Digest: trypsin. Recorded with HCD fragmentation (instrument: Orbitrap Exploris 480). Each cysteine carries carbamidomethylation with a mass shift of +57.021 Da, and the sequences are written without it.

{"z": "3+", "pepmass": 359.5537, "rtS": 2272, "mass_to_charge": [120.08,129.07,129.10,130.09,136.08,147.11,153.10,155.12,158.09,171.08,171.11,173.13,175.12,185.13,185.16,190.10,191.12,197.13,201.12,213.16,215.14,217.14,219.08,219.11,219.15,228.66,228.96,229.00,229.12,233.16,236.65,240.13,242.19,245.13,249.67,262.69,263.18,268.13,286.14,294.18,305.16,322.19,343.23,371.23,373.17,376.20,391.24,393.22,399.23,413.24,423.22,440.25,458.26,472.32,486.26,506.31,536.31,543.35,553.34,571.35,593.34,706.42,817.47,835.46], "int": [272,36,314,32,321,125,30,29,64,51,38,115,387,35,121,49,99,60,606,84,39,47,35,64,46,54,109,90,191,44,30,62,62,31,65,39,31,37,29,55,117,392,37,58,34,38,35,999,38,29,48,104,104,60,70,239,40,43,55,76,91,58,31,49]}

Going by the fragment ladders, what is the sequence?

With a charge of 3+, the precursor at m/z 359.5537 amounts to 1075.639 Da as a neutral molecule.

y ladder from the C-terminus, baseline water + proton = 19.018:
y1 175.12: +156.10 = R
y2 322.19: +147.07 = F
y3 393.22: +71.03 = A
y4 506.31: +113.09 = L/I
y5 593.34: +87.03 = S
y6 706.42: +113.08 = L/I
y7 835.46: +129.04 = E
Interval from the last y ion to the full peptide (MH+): 241.19 = a gap (could be K + L/I, in either order)

b series from the N-terminal end, starting value H+ (1.007):
b2 242.19: +241.18 = a gap (could be K + L/I, in either order)
b3 371.23: +129.04 = E
b5 571.35: +200.12 = a gap (could be L/I + S, or T + V, in either order)

Partial sequence: <gap 241.18>ELSLAFR. Leu and Ile weigh the same, so both are written L.

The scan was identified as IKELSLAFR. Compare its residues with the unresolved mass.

241.18 Da is IK, whose residues add up to 241.179.
Its calculated mass is 1075.639 Da, and the precursor gives 1075.639.

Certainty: almost certain
Explained peaks: 120.08: imm F, 158.09: y1-NH3, 173.13: LS-CO internal, 175.12: y1, 185.13: LA internal, 191.12: AF-CO internal, 201.12: LS internal, 219.11: AF internal, 242.19: b2, 305.16: y2-NH3, 322.19: y2, 343.23: a3, 371.23: b3, 376.20: y3-NH3, 393.22: y3, 458.26: KELS internal, 506.31: y4, 543.35: a5, 553.34: b5-H2O, 571.35: b5, 593.34: y5, 706.42: y6, 817.47: y7-H2O, 835.46: y7